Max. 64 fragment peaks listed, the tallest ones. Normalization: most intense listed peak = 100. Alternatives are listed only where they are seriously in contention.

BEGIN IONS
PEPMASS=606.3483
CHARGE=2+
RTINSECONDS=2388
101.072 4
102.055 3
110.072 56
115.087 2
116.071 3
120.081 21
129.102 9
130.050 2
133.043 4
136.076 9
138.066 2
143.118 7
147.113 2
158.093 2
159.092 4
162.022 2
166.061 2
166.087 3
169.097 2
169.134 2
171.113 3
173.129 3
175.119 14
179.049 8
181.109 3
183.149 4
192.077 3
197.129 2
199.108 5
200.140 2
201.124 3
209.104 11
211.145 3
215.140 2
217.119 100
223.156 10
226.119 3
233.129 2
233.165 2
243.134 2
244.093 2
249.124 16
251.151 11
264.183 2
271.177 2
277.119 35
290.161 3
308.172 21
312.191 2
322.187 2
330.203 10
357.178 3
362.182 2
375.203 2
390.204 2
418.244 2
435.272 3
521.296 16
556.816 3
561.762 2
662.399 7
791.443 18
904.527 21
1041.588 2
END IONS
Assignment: VAHLENIFLR, probability 0.99
Monoisotopic mass: 1210.6822 Da
Error: -0.2 ppm
Matched intensity: 41%
Backbone bonds with an ion: 7 of 9
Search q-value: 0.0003
Precursor neutral mass: 1210.682 Da
Residues the ladder does not order: N6-I7, F8-L9
Peak labels: imm E (102.06), imm H (110.07), imm F (120.08), a2 (143.12), y1-NH3 (158.09), b2 (171.11), y1 (175.12), y2-NH3 (271.18), b3-H2O (290.16), b3 (308.17), internal AHL (322.19), internal LEN (357.18), internal NIF (375.20), y3-NH3 (418.24), y3 (435.27), y8 2+ (521.30), y9 2+ (556.82), y5 (662.40), y6 (791.44), y7 (904.53), y8 (1041.59)

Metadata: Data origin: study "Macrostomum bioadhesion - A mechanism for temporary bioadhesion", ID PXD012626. The sample under study is from Macrostomum lignano. Recorded for this sample: strain: DV1. Proteins were digested with trypsin. Spectra from Q Exactive, fragmentation method HCD.